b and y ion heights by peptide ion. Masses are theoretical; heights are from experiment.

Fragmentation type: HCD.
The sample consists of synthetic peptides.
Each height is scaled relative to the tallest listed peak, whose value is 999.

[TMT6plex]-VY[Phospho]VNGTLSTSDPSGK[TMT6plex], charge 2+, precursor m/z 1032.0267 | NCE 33
[329.239,120] = b1
[376.276,70] = y1
[433.297,60] = y2
[520.329,20] = y3
[572.268,70] = b2
[617.382,999] = y4
[671.337,70] = b3
[732.409,40] = y5
[785.380,70] = b4
[819.441,40] = y6
[842.401,20] = b5
[920.489,40] = y7
[943.449,20] = b6
[1007.521,80] = y8
[1056.533,30] = b7
[1120.605,30] = y9
[1221.652,10] = y10
[1278.674,30] = y11
[1392.717,40] = y12
[1446.672,220] = b11
[1491.785,10] = y13
[1734.815,10] = y14

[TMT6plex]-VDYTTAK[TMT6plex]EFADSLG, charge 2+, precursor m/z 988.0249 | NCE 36
[189.123,20] = y2
[329.239,320] = b1
[444.266,999] = b2
[607.329,160] = b3
[619.363,200] = b7^2
[683.885,320] = b8^2
[708.377,150] = b4
[757.419,190] = b9^2
[792.937,130] = b10^2
[809.424,140] = b5
[850.451,779] = b11^2
[880.461,200] = b6
[893.967,190] = b12^2
[950.509,80] = b13^2
[1095.588,60] = y8
[1166.625,40] = y9
[1267.673,50] = y10
[1368.721,40] = y11
[1531.784,40] = y12
[1646.811,40] = y13

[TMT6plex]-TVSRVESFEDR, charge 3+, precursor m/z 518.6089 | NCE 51
[175.119,999] = y1
[290.146,360] = y2
[331.218,470] = b1
[337.213,90] = b4^2
[386.748,10] = b5^2
[419.188,70] = y3
[430.286,310] = b2
[451.269,90] = b6^2
[494.785,40] = b7^2
[517.318,150] = b3
[566.257,60] = y4
[653.289,150] = y5
[782.332,80] = y6
[881.400,50] = y7

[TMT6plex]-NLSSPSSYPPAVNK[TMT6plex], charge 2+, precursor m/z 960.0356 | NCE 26
[344.213,130] = b1
[376.276,120] = y1
[457.297,200] = b2
[490.319,200] = y2
[544.329,210] = b3
[589.387,80] = y3
[631.361,430] = b4
[644.859,10] = y10^2
[660.424,20] = y4
[688.375,10] = y11^2
[757.477,100] = y5
[815.446,60] = b6
[854.530,999] = y6
[902.478,180] = b7
[1017.593,100] = y7
[1065.541,589] = b8
[1104.625,50] = y8
[1162.594,30] = b9
[1191.657,30] = y9
[1288.710,330] = y10
[1330.684,40] = b11
[1375.742,110] = y11
[1429.752,70] = b12
[1462.774,120] = y12
[1543.795,40] = b13
[1575.858,30] = y13

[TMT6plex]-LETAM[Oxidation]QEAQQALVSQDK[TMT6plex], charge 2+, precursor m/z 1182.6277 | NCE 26
[343.254,229] = b1
[376.276,937] = y1
[472.297,270] = b2
[491.303,146] = y2
[573.345,104] = b3
[619.361,104] = y3
[644.382,208] = b4
[706.393,999] = y4
[791.417,166] = b5
[805.462,333] = y5
[918.546,229] = y6
[919.476,83] = b6
[989.583,291] = y7
[1048.518,208] = b7
[1117.641,208] = y8
[1119.555,125] = b8
[1245.700,83] = y9
[1247.614,125] = b9
[1316.737,229] = y10
[1445.780,83] = y11
[1446.710,146] = b11
[1573.838,62] = y12
[1658.862,146] = b13

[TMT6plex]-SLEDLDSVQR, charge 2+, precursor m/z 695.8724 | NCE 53
[175.119,999] = y1
[303.178,160] = y2
[317.202,779] = b1
[402.246,40] = y3
[430.286,300] = b2
[489.278,400] = y4
[559.329,260] = b3
[604.305,20] = y5
[674.356,819] = b4
[717.389,50] = y6
[787.440,40] = b5
[902.467,130] = b6
[989.499,10] = b7

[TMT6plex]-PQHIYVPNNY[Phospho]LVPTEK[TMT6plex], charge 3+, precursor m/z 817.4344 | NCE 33
[296.674,30] = b3^2
[352.213,120] = y4^2
[353.216,50] = b4^2
[376.276,140] = y1
[401.747,20] = y5^2
[434.748,70] = b5^2
[455.282,30] = b2
[484.282,60] = b6^2
[505.318,70] = y2
[589.830,30] = b8^2
[592.340,80] = b3
[606.366,80] = y3
[646.851,70] = b9^2
[703.419,999] = y4
[705.424,160] = b4
[742.373,70] = y10^2
[768.366,210] = b10^2
[802.487,130] = y5
[824.908,60] = b11^2
[868.488,210] = b5
[915.571,50] = y6
[967.556,519] = b6
[1178.652,10] = b8

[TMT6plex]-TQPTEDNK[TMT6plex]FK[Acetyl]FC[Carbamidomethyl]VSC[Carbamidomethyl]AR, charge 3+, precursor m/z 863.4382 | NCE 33
[175.119,330] = y1
[246.156,60] = y2
[331.218,420] = b1
[406.187,30] = y3
[459.276,669] = b2
[493.219,150] = y4
[592.287,70] = y5
[686.877,190] = b8^2
[752.318,140] = y6
[760.411,230] = b9^2
[786.419,100] = b5
[787.413,110] = y10^2
[844.434,999] = y11^2
[899.386,160] = y7
[901.446,569] = b6
[901.948,80] = y12^2
[918.998,130] = b11^2
[966.469,30] = y13^2
[999.014,80] = b12^2
[1048.548,60] = b13^2
[1065.519,260] = y15^2
[1069.492,110] = y8
[1092.064,50] = b14^2
[1172.079,40] = b15^2
[1207.598,130] = b16^2